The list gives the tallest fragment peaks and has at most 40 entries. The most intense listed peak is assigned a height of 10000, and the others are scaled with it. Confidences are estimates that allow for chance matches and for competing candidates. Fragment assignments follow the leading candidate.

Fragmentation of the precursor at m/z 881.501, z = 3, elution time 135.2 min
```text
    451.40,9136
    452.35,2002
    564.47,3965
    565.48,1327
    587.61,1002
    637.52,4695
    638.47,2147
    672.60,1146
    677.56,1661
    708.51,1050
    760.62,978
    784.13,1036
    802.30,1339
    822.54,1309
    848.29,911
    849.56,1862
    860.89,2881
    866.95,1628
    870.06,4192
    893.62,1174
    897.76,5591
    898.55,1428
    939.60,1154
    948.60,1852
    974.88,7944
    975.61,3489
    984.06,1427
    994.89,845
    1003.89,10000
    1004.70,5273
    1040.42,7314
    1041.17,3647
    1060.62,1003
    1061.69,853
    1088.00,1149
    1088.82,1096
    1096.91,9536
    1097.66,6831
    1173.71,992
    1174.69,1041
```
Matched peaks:
y1 451.40
y2 564.47
y3 677.56
y5 849.56
y6 948.60
b11^2 784.13
b12^2 848.29
b13^2 897.76
b16^2 1040.42
b17^2 1096.91
y1+i 452.35
y2+i 565.48
Proposed sequence: [TMTpro]-IENLTEEAFNTQVTALIK[TMTpro]
Match confidence: fairly confident, 90%
Mods: a TMTpro tag on the N-terminus and a TMTpro tag on K18; Intensity explained: 39%; Bond coverage: 6 of 17; Source protein: Nardilysin (NRDC, O43847); Position in protein: 1006-1023; Protein's organism: Homo sapiens; Observed mass: 2641.481 Da; Stretches of unproven order: I1-T11, T14-A15

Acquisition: The biological source of the sample is Homo sapiens. Trypsin digestion with RapiGest, TMTpro 16plex labelling, C18 SPE, Accucore150 column 180 min gradient, Orbitrap Fusion Lumos, MS3 TMT with real-time search. Sample details: strain: HEK293T; material: cultured cells; extract: AHA-labelled newly synthesized proteins, streptavidin enrichment. Digestion enzyme: trypsin. Peptides were fragmented with CID and the spectra were recorded on Orbitrap Fusion Lumos. Fragment tolerance: 0.5 m/z.